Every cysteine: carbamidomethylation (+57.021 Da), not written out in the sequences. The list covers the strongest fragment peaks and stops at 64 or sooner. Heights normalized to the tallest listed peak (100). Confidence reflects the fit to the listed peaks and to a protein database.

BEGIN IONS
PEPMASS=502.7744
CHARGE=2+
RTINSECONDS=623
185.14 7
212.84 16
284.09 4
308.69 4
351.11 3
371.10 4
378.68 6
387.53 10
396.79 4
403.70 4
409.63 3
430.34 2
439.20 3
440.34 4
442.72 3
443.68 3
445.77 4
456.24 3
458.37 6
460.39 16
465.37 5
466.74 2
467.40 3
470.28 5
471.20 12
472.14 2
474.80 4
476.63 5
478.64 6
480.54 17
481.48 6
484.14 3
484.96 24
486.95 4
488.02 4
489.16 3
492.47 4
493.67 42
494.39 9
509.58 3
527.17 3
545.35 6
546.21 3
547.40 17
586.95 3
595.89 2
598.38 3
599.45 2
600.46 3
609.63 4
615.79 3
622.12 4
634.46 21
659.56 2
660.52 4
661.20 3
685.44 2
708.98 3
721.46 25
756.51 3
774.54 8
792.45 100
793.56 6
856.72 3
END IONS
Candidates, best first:
1. LVASSSPSTR (very strong)
Mods: none; Chemical formula: C41H73N13O16; Error: +4.4 ppm; Bond coverage: 5 of 9; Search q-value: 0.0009; Order not fixed by the main ion series: L1-V2, P7-R10
Explained peaks: b5-H2O 440.34; b5 458.37; y4 460.39; precursor-H2O^2 493.67; b6 545.35; b6 iso1 546.21; y5 547.40; y6 634.46; y7 721.46; y8-H2O 774.54; y8 792.45; y8 iso1 793.56

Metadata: The enzyme used for digestion was trypsin. Ion dissociation was performed by CID. MS2 resolution: low (0.5 m/z tolerance).